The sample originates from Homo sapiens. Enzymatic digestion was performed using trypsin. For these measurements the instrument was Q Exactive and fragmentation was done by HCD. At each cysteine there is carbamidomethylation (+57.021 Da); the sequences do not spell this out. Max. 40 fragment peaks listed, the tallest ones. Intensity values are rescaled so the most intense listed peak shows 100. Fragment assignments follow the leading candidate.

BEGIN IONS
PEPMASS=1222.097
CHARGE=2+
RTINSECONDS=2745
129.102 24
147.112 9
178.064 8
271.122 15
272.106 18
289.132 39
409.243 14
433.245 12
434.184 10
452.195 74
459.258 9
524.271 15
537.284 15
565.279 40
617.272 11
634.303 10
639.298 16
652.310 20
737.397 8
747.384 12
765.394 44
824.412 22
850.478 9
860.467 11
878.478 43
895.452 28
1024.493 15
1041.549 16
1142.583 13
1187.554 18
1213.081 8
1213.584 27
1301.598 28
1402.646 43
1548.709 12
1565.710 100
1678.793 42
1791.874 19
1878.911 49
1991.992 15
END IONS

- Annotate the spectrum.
  147.112 (y1 +K), 409.243 (y3 +YV), 524.271 (y4 +D), 639.298 (y5 +D), 824.412 (y7 +GK), 895.452 (y8 +A), 1024.493 (y9 +E), 1187.554 (y10 +Y), 1301.598 (y11 +N), 1402.646 (y12 +T), 1565.710 (y13 +Y), 1678.793 (y14 +I), 1791.874 (y15 +L), 1878.911 (y16 +S), 1991.992 (y17 +I), 289.132 (b2 +CK), 452.195 (b3 +Y), 565.279 (b4 +I), 652.310 (b5 +S), 765.394 (b6 +L), 878.478 (b7 +I), 1041.549 (b8 +Y), 1142.583 (b9 +T), 129.102 (y1-H2O), 271.122 (b2-H2O), 272.106 (b2-NH3), 434.184 (b3-H2O), 634.303 (b5-H2O), 747.384 (b6-H2O), 860.467 (b7-H2O), 537.284 (a4), 737.397 (a6), 850.478 (a7), 1213.081 (p-H2O²⁺), 1213.584 (p-NH3²⁺)

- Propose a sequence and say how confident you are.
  {"CKYISLIYTNYEAGKDDYVK": "almost certain, 99%"}

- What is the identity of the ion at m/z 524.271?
  The ion observed at m/z 524.271 is y4. It represents the last 4 residues (DYVK), charge 1+.

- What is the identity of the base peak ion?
  That's y13 at m/z 1565.710, in other words the last 13 residues (YTNYEAGKDDYVK), charge 1+.